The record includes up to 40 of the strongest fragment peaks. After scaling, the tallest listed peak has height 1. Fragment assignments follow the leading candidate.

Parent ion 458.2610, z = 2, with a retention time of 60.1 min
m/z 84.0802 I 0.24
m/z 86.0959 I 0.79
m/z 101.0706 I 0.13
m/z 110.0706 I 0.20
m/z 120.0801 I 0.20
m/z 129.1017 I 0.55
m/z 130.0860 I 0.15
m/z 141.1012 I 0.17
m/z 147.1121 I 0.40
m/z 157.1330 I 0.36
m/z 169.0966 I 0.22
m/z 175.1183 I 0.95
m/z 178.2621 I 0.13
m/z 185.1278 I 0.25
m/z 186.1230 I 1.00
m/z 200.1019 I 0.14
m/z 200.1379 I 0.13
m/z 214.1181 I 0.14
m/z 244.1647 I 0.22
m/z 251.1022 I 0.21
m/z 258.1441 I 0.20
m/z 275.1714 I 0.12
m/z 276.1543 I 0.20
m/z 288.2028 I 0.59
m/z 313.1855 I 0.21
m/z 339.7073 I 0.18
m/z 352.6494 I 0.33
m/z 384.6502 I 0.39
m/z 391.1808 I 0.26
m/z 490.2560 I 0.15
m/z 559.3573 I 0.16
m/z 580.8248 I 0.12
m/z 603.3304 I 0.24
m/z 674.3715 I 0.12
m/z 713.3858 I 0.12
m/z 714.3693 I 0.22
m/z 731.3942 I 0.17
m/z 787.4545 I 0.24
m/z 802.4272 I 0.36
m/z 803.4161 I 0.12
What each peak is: 84.0802: imm K-17 | 86.0959: imm L/I | 101.0706: imm Q | 129.1017: y1-18 | 130.0860: y1-17 | 147.1121: y1 | 157.1330: a2 | 185.1278: b2 | 258.1441: y2-18 | 276.1543: y2 | 313.1855: b3 | 391.1808: y3 | 603.3304: y5 | 713.3858: y6-18 | 714.3693: y6-17 | 731.3942: y6 | 802.4272: y7
Proposed sequence: IAQLVDEK
Est. probability: 99%
Runners-up: none close
Mods: none
Elemental formula: C40H70N10O14
Cleavages seen: 6 of 7
Measured neutral mass: 914.507 Da

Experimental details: Conditions of this sample: organism: Saccharomyces cerevisiae. The proteins underwent trypsin digestion. Tandem mass spectra were obtained by HCD.